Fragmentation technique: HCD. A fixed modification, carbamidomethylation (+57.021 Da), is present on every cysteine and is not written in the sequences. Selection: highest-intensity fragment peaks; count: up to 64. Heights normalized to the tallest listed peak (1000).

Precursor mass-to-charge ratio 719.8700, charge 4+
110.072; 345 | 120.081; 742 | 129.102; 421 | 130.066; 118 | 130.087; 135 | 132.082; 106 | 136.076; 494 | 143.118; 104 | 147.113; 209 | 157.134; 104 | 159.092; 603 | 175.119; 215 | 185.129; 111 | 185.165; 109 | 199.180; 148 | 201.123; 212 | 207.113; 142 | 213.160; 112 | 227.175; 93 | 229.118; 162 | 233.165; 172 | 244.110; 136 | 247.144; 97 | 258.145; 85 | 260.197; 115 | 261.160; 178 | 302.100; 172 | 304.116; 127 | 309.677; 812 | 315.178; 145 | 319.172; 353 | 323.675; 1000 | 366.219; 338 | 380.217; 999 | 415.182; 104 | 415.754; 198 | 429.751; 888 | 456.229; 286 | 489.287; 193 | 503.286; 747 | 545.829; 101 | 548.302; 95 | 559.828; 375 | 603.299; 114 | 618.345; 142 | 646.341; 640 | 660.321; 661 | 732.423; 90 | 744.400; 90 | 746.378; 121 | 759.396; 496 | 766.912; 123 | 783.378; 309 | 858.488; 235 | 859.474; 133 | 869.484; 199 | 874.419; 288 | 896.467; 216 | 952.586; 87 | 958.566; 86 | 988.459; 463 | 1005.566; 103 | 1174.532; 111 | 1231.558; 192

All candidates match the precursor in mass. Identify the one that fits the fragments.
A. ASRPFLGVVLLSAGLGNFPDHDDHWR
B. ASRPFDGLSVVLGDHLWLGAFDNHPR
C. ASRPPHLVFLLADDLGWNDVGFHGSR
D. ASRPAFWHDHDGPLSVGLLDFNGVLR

C; ASRPPHLVFLLADDLGWNDVGFHGSR.

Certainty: confident
Fragment matches:
- Imm-H, 110.07
- Imm-F, 120.08
- int. LA-CO, 157.13
- Imm-W, 159.09
- y1, 175.12
- int. LA, 185.13
- int. LV-CO, 185.17
- int. LL-CO, 199.18
- int. DL-CO, 201.12
- int. LV, 213.16
- int. LL, 227.18
- int. DL, 229.12
- int. FL-CO, 233.17
- int. GW, 244.11
- int. VF, 247.14
- int. FL, 261.16
- int. ADD, 302.10
- b3, 315.18
- y3, 319.17
- b6(2+), 323.68
- b7(2+), 380.22
- int. LADD, 415.18
- b8(2+), 429.75
- y4, 456.23
- b9(2+), 503.29
- b10(2+), 559.83
- y5, 603.30
- a6, 618.35
- b6, 646.34
- y6, 660.32
- y7, 759.40
- b14(2+), 766.91
- b8, 858.49
- y8, 874.42
- y9, 988.46
- b9, 1005.57
- y10, 1174.53
- y11, 1231.56